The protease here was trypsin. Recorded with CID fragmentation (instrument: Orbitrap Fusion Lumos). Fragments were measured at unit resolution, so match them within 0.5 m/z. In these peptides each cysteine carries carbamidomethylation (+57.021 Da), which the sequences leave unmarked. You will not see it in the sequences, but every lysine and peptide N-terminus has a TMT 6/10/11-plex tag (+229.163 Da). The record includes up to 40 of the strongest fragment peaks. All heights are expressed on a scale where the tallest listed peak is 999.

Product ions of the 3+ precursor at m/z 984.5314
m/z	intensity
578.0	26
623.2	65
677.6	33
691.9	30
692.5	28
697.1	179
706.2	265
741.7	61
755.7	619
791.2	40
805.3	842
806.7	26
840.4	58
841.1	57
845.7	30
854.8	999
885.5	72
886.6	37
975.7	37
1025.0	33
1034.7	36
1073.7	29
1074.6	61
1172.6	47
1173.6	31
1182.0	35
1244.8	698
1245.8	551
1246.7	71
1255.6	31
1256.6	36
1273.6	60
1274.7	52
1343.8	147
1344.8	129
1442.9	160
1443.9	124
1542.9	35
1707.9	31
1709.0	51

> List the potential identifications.
YTEFDSTVTHVVVPGDAVQSTLK
Posterior probability: 99%
Other possibilities: none close

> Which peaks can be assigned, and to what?
m/z 677.6: y4
m/z 697.1: b10-H2O^2
m/z 706.2: b10^2
m/z 755.7: b11^2
m/z 805.3: b12^2
m/z 845.7: b13-H2O^2
m/z 854.8: b13^2
m/z 885.5: b5
m/z 975.7: y7
m/z 1172.6: b8
m/z 1173.6: b8 M+1
m/z 1244.8: y10
m/z 1245.8: y10 M+1
m/z 1255.6: b9-H2O
m/z 1273.6: b9
m/z 1274.7: b9 M+1
m/z 1343.8: y11
m/z 1344.8: y11 M+1
m/z 1442.9: y12
m/z 1443.9: y12 M+1
m/z 1707.9: b13

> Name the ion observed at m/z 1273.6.
You are looking at b9 at m/z 1273.6, which corresponds to the first 9 residues (YTEFDSTVT), charge 1+.